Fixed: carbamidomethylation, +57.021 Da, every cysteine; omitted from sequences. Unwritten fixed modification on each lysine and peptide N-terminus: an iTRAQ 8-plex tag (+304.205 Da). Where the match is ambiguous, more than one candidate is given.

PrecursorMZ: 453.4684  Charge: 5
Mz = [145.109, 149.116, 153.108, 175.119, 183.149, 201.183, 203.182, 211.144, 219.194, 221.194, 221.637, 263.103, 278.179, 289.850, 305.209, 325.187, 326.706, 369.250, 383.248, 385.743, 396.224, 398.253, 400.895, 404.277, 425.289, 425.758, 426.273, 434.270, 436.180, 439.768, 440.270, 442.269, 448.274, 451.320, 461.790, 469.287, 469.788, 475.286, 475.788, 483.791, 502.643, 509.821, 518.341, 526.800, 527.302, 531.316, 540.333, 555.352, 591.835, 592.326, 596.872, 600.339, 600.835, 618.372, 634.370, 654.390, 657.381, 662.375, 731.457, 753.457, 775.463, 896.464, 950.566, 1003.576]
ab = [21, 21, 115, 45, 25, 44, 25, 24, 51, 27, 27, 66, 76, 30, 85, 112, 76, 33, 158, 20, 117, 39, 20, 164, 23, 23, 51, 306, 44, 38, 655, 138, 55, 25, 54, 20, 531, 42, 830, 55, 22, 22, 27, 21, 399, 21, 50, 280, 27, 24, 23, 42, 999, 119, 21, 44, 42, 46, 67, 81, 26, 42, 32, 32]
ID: HIPLNAIFDAPYKR
Probability: 0.99
Alternative assignments: -
Chemical formula: C92[13C]14H167N27[15N]2O25; Theoretical neutral mass: 2262.3098 Da; Explained intensity: 77%; Observed mass: 2262.306 Da
Assigned peaks:
175.119 y1 +R
385.743 y3 2+ +YK
434.270 y4 2+ +P
289.850 y4 3+
469.788 y5 2+ +A
527.302 y6 2+ +D
600.835 y7 2+ +F
400.895 y7 3+
657.381 y8 2+ +I
442.269 b1 +H
221.637 b1 2+
555.352 b2 +I
278.179 b2 2+
326.706 b3 2+ +P
383.248 b4 2+ +L
440.270 b5 2+ +N
950.566 b6 +A
475.788 b6 2+
753.457 y3-NH3
425.758 y4-NH3 2+
591.835 y7-H2O 2+
592.326 y7-NH3 2+
183.149 int. IP-CO
211.144 int. IP
263.103 int. FD
325.187 int. PLN
396.224 int. PLNA
305.209 intact tag

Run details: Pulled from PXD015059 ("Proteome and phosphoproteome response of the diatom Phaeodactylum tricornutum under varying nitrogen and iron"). The sample was prepared from Phaeodactylum tricornutum. Sample conditions: material: cells. Proteins were digested with trypsin. These spectra were measured on LTQ Orbitrap Velos.